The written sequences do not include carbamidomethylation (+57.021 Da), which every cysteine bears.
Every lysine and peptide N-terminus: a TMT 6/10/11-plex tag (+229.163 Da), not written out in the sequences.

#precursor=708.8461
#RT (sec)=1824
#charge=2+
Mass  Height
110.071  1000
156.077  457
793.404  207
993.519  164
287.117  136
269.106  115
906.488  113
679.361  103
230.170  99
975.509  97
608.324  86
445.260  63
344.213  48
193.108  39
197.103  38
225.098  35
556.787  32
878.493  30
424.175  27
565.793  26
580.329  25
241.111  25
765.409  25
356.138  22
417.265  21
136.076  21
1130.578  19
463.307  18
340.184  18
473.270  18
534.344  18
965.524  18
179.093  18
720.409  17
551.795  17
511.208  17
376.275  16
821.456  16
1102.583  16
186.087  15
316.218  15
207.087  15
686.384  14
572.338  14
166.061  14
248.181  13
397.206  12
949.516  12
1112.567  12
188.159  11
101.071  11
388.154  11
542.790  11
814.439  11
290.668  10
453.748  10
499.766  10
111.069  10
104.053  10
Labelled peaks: Imm-M = 104.053; Imm-H = 110.071; Imm-Y = 136.076; y(1) = 156.077; internal-AN = 186.087; internal-SH-CO = 197.103; internal-SH-H2O = 207.087; internal-SH = 225.098; intact tag = 230.170; y(2)-H2O = 269.106; y(2) = 287.117; a(1) = 316.218; b(1) = 344.213; internal-SHM = 356.138; a(2) = 417.265; y(3) = 424.175; b(2) = 445.260; y(4) = 511.208; b(8)-H2O^2 = 556.787; b(8)^2 = 565.793; a(3) = 580.329; b(3) = 608.324; b(4) = 679.361; a(5) = 765.409; b(5) = 793.404; a(6) = 878.493; b(6) = 906.488; a(7) = 965.524; b(7)-H2O = 975.509; b(7) = 993.519; a(8) = 1102.583; b(8)-H2O = 1112.567; b(8) = 1130.578
Best match: NTYANLSHMH - confident
Theoretical neutral mass: 1415.6819 Da
Mass error: -3.0 ppm
Backbone bonds with an ion: 9 of 9
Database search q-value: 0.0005
Source protein: Hemoglobin subunit epsilon 1 (HBE1, A0A669DNM1)
Species: Oreochromis niloticus
Neutral mass: 1415.678 Da
Order taken from the database: none

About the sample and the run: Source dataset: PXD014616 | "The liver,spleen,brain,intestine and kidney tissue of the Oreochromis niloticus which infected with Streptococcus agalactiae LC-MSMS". Species of origin: Oreochromis niloticus niloticus. Tissue lysis in urea/SDS, reduction, alkylation, trypsin digestion, TMT labelling, pooling, high-pH reversed-phase fractionation, then nanoLC C18 with Q Exactive MS/MS (m/z 350-1300). Recorded for this sample: fraction: 10. Enzymatic digestion was performed using trypsin. Instrument: Q Exactive, HCD.